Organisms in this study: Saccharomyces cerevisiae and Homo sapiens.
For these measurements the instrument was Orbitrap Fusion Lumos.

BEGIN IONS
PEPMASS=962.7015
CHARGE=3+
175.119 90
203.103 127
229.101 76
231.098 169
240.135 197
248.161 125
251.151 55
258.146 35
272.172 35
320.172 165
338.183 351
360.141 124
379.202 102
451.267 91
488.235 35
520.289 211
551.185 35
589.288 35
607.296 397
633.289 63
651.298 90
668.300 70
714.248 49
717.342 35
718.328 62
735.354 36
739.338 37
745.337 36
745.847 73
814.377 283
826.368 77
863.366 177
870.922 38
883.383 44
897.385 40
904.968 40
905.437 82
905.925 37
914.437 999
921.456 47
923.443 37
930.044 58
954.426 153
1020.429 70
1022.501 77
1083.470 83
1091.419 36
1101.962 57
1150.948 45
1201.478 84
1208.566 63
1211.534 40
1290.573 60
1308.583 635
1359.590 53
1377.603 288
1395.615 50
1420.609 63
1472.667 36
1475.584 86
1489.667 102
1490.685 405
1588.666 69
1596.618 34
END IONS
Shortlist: {"TEEKYGGDS[Phospho]DHPS[Phospho]DGETSVQPMMTK": "near certain"}
Modifications: phosphorylation on S9 and phosphorylation on S13 | Formula: C111H174N30O52P2S2 | Order not fixed by the main ion series: T1-E2, G6-D14, G15-E16, S18-V19, P21-M22, T24-K25
Labelled peaks:
mz,ion
203.103,a2
231.098,b2
248.161,y2
360.141,b3
379.202,y3
488.235,b4
589.288,y5-H2O
607.296,y5
633.289,b5-H2O
651.298,b5
717.342,y6-H2O
718.328,y6-NH3
735.354,y6
745.337,y14-H3PO4++
921.456,y8
930.044,precursor-H3PO4+++
1022.501,y9
1091.419,b20-H3PO4++
1150.948,y21-H3PO4++
1201.478,b11-H3PO4
1208.566,y11
1489.667,y14-H3PO4